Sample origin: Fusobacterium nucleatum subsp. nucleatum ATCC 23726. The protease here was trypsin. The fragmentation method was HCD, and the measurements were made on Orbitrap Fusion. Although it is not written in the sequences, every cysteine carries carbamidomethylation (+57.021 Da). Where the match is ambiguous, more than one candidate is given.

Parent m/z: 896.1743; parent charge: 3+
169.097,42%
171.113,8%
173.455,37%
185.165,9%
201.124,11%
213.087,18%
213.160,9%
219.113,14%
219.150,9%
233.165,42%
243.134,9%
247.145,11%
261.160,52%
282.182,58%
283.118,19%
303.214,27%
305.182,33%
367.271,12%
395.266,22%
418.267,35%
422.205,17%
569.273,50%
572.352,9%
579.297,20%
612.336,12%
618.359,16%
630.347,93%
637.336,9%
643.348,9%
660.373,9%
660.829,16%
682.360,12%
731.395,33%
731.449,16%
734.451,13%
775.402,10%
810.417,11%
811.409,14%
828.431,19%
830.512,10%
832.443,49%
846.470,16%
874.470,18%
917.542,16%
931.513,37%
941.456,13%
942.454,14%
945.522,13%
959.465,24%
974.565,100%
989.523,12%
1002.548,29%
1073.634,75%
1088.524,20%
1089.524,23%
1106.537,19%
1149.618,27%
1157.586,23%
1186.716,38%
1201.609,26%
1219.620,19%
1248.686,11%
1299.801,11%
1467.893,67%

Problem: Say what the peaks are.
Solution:
m/z 303.214: y2+ +RK
m/z 618.359: y5+ +TVD
m/z 731.449: y6+ +L
m/z 830.512: y7+ +V
m/z 917.542: y8+ +S
m/z 974.565: y9+ +G
m/z 1073.634: y10+ +V
m/z 1186.716: y11+ +I
m/z 1299.801: y12+ +L
m/z 1467.893: y14+ +PA
m/z 734.451: y14++
m/z 828.431: b7+
m/z 959.465: b8+ +M
m/z 1106.537: b9+ +F
m/z 1219.620: b10+ +I
m/z 422.205: b4-NH3+
m/z 569.273: b5-NH3+
m/z 682.360: b6-NH3+
m/z 810.417: b7-H2O+
m/z 941.456: b8-H2O+
m/z 1088.524: b9-H2O+
m/z 1201.609: b10-H2O+
m/z 169.097: int. PA
m/z 185.165: int. IV-CO
m/z 201.124: int. TV
m/z 213.160: int. IV
m/z 243.134: int. LE
m/z 282.182: int. IPA
m/z 395.266: int. IPAL
m/z 942.454: b8-H2O+ 13C
m/z 1089.524: b9-H2O+ 13C

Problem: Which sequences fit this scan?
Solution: QPVNFLEMFIPALIVGSVLTVDRK - confident, 99%
Likely interfering peptide: IFITNADVAETYVVFAVTTPDIGTK/3 at m/z 895.81, with b2+ 261.160, y3+ 305.182, y4+ 418.267, y6+ 630.347, b6+ 660.373, y7+ 731.395, b7+ 775.402, y8+ 832.443, b8+ 874.470, y9+ 931.513, y10+ 1002.548, y11+ 1149.618, y12+ 1248.686